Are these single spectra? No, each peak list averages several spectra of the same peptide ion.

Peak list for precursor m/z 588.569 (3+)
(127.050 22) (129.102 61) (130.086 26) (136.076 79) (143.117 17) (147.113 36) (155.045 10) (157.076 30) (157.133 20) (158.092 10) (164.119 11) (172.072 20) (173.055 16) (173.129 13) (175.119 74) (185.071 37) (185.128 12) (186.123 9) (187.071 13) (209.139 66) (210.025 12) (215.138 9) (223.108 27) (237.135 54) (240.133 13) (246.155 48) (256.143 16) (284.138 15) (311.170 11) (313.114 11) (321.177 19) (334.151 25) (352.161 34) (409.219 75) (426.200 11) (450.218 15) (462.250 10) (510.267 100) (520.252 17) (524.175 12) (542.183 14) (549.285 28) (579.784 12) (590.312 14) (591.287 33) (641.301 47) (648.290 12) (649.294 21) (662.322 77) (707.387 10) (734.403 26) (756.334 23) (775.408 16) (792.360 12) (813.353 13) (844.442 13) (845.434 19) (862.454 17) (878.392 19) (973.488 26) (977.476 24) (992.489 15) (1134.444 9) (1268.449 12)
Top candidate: GN[Deamidated]GENSYGGNGDMTYAR [0.40]; else GNGENSYGGN[Deamidated]GDMTYAR [0.40]; else GNGEN[Deamidated]SYGGNGDMTYAR [0.20]
The peaks do not settle the modification site.
Organism: Escherichia coli
Identified fragments, taking the likeliest candidate: immonium Y at 136.076; b2-H2O at 155.045; y1-NH3 at 158.092; b2 at 173.055; y1 at 175.119; y2 at 246.155; y3 at 409.219; y4 at 510.267; b6-H2O at 542.183; y5 at 641.301; y6 at 756.334; y7 at 813.353

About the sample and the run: Source species: Escherichia coli. Ion dissociation was performed by HCD.